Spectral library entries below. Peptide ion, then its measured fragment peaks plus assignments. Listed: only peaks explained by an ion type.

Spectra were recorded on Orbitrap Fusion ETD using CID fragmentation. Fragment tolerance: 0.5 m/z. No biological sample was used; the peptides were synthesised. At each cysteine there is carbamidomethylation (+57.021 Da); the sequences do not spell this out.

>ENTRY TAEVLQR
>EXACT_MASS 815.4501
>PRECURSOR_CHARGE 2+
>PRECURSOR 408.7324
|| Peak m/z || RA || label ||
|| 145.08 || 197 || a2 ||
|| 173.10 || 349 || b2 ||
|| 175.07 || 111 || y1 ||
|| 302.12 || 167 || b3 ||
|| 303.15 || 167 || y2 ||
|| 322.87 || 98 || y5^2 ||
|| 399.48 || 999 || prec-18^2 ||
|| 416.28 || 309 || y3 ||
|| 417.22 || 64 || y3 13C ||
|| 514.24 || 101 || b5 ||
|| 515.30 || 318 || y4 ||
|| 516.28 || 73 || y4 13C ||
|| 642.33 || 62 || b6 ||
|| 644.36 || 968 || y5 ||
|| 645.35 || 209 || y5 13C ||
Match confidence: confident, 99%

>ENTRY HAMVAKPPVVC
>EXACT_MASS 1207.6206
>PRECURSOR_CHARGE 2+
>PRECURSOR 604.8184
|| Peak m/z || RA || label ||
|| 209.04 || 425 || b2 ||
|| 322.16 || 259 || b3-18 ||
|| 340.16 || 168 || b3 ||
|| 439.20 || 374 || b4 ||
|| 466.39 || 170 || b9^2 ||
|| 510.20 || 259 || b5 ||
|| 511.26 || 119 || b5 13C ||
|| 516.00 || 750 || b10^2 ||
|| 571.27 || 462 || y5 ||
|| 595.75 || 999 || prec-18^2 ||
|| 638.34 || 156 || b6 ||
|| 681.37 || 115 || y6-18 ||
|| 699.39 || 149 || y6 ||
|| 770.44 || 519 || y7 ||
|| 771.46 || 239 || y7 13C ||
|| 869.47 || 400 || y8 ||
|| 870.46 || 255 || y8 13C ||
|| 1000.55 || 835 || y9 ||
|| 1001.52 || 419 || y9 13C ||
|| 1030.65 || 117 || b10 ||
|| 1071.56 || 133 || y10 ||
Match confidence: confident, 99%